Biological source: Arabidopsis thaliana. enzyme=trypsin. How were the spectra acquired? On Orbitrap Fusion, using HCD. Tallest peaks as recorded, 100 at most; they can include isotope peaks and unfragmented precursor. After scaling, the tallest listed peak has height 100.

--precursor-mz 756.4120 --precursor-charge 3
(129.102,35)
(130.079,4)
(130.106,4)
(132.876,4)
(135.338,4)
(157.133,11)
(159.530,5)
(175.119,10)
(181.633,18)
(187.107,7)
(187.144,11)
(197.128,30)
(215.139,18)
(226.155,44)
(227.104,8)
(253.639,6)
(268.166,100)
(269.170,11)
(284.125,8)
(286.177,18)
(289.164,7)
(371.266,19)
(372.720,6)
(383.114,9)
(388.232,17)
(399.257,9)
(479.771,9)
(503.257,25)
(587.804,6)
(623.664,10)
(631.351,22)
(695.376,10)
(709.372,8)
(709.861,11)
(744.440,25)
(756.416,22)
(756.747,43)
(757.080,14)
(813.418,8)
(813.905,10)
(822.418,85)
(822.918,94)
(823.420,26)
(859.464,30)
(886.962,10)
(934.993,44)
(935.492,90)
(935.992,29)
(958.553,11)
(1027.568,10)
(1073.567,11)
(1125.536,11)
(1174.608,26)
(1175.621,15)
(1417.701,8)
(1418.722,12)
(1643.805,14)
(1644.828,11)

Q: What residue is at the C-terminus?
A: That is arginine (R).

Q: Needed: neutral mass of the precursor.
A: Taking the proton mass 1.00728 off the m/z and then multiplying by 3 gives 2266.214 Da.

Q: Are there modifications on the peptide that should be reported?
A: No.

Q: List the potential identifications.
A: LTAIPKPEGSVTDVDLKDVNR, 99%

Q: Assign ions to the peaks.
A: {"175.12": "y1", "187.11": "internal SV", "187.14": "a2", "197.13": "b2-H2O", "215.14": "b2", "226.16": "internal PK", "227.10": "internal PE", "268.17": "b3-H2O", "269.17": "b3-H2O isotope", "284.13": "internal PEG", "286.18": "b3", "289.16": "y2", "371.27": "a4", "372.72": "y6++", "388.23": "y3", "399.26": "b4", "479.77": "y8++", "503.26": "y4", "587.80": "y10++", "631.35": "y5", "709.37": "y13++", "744.44": "y6", "756.42": "precursor+++", "756.75": "precursor+++ isotope", "757.08": "precursor+++ 2nd isotope", "813.42": "y15-H2O++", "813.91": "y15-NH3++", "822.42": "y15++", "822.92": "y15++ isotope", "823.42": "y15++ 2nd isotope", "859.46": "y7", "934.99": "y17++", "935.49": "y17++ isotope", "935.99": "y17++ 2nd isotope", "1073.57": "y9", "1174.61": "y10", "1175.62": "y10 isotope", "1417.70": "y13", "1643.81": "y15"}